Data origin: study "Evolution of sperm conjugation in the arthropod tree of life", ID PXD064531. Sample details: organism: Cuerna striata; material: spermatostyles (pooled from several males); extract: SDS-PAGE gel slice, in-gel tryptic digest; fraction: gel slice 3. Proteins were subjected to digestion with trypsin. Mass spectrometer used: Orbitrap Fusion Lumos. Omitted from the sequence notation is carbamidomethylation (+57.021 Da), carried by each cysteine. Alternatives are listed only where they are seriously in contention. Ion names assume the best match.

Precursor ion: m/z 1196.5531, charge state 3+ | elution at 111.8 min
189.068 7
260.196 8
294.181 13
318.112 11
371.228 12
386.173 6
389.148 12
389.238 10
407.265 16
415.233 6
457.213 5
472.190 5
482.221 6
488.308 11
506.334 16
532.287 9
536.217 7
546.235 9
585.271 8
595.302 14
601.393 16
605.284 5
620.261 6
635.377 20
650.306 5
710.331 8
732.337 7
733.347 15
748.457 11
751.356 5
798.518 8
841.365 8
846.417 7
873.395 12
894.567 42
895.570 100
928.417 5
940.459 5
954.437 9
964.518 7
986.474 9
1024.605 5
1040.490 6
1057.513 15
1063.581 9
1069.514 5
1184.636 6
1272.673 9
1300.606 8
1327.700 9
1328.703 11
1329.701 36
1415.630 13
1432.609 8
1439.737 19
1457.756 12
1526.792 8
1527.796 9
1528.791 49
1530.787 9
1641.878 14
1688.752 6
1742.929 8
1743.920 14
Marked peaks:
ion	m/z
y3	482.221
y4	595.302
y5	710.331
y6	873.395
y7	986.474
y8	1057.513
y10	1300.606
y11	1415.630
y13	1688.752
b9	964.518
b10	1063.581
y8-NH3	1040.490
y9-NH3 2+	585.271
Peptide call: NATLSVHQLVENTDETFCIDNEALYDICFR (probable, 90%)
Theoretical neutral mass: 3586.6344 Da